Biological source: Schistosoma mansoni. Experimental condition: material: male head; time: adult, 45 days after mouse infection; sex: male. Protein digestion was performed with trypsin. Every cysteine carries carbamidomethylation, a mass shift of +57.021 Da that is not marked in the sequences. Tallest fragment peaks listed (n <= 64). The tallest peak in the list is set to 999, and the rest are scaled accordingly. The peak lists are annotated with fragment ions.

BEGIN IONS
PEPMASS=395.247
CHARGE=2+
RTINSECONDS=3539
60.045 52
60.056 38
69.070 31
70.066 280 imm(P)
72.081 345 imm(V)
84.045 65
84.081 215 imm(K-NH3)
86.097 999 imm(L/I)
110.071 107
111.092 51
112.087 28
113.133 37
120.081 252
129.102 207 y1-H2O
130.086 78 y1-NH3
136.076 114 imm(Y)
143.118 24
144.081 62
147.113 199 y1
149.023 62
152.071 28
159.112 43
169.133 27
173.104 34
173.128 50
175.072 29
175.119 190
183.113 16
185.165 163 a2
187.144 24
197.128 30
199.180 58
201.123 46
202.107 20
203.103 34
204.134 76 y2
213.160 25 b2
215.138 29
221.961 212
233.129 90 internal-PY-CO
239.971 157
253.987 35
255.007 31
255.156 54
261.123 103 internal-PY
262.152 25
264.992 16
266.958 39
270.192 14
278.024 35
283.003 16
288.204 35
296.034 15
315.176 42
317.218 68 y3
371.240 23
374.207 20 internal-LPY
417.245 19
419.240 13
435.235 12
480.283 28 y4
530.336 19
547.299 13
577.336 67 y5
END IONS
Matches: {"VLPYLGK": "98%"}
Intensity explained: 57% | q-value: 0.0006